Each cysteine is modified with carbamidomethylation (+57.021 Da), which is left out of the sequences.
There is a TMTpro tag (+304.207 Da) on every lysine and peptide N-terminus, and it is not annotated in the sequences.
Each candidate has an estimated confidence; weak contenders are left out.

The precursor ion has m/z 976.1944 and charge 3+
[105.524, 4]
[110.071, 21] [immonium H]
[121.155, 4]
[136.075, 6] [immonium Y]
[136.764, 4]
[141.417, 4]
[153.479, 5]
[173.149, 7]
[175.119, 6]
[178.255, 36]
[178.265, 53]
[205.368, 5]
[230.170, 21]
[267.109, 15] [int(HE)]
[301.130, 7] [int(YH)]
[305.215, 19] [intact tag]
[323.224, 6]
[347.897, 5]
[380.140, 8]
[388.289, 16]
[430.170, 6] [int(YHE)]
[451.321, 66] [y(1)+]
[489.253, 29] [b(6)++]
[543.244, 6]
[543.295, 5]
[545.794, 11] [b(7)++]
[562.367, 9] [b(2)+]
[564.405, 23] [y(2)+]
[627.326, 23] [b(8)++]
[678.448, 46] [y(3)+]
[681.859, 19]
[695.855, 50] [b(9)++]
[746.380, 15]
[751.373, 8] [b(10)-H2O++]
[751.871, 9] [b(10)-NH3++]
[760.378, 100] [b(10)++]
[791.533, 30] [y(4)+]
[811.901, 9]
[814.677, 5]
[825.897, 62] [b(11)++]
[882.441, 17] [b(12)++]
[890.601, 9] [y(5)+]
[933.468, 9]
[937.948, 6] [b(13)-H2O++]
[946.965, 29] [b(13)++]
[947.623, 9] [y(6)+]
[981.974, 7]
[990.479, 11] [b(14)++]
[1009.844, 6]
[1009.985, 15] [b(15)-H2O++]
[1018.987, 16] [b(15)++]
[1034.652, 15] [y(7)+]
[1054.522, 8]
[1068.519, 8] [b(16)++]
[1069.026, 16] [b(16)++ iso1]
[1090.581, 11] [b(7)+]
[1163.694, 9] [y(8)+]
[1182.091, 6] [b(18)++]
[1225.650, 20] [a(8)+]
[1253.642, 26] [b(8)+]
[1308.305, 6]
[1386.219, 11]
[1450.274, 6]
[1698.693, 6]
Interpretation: TREGNDLYHEMIESGVINLK (prob. 0.99)
PTMs: only the fixed ones
Calculated monoisotopic mass: 2925.5515 Da
Mass error: +3.4 ppm
Explained intensity: 72%
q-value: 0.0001
Source protein: ATP synthase F(1) complex catalytic subunit beta, mitochondrial (Atp5f1b, P56480)
Location: 240-259
Observed mass: 2925.561 Da

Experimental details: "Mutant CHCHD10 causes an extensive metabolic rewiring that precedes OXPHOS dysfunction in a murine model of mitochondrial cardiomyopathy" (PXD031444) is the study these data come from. Taxonomy: Mus musculus. Sample conditions: material: heart. The protein sample was treated with trypsin for digestion. The mass spectrometer used was Orbitrap Fusion Lumos, with HCD as the fragmentation method.